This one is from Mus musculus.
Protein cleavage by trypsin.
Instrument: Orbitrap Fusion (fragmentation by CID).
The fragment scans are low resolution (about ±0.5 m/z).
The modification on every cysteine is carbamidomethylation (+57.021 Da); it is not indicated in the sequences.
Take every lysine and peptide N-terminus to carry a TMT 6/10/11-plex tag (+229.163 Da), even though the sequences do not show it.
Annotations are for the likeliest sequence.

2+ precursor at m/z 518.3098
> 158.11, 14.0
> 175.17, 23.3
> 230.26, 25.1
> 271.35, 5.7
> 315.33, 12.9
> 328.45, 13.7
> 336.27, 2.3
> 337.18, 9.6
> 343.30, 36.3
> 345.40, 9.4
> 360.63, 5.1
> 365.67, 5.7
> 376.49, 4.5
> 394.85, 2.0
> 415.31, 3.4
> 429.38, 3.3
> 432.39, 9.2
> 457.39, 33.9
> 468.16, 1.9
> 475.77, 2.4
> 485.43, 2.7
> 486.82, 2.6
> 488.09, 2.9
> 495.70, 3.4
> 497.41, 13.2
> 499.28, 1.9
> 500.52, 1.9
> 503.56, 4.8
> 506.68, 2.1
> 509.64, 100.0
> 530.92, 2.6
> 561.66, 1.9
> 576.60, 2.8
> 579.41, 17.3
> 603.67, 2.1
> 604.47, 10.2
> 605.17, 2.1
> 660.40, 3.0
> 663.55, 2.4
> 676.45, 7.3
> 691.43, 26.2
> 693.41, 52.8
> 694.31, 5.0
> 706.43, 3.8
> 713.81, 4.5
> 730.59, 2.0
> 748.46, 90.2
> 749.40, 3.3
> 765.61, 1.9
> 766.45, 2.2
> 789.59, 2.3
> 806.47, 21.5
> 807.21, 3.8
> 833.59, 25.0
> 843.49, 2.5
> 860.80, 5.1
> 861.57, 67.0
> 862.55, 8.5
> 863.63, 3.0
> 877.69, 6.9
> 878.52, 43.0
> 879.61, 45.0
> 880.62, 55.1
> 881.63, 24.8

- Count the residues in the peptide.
  7 residues.

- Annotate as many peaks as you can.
  175.17 [y1], 345.40 [y3], 432.39 [y4], 579.41 [y5], 693.41 [y6], 343.30 [b1], 457.39 [b2], 604.47 [b3], 691.43 [b4], 748.46 [b5], 861.57 [b6], 158.11 [y1-NH3], 415.31 [y4-NH3], 676.45 [y6-NH3], 843.49 [b6-H2O], 315.33 [a1], 429.38 [a2], 833.59 [a6], 509.64 [precursor-H2O²⁺], 694.31 [y6+i], 749.40 [b5+i], 862.55 [b6+i]

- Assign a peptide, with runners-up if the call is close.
  LNFSGLR
Posterior probability: 0.99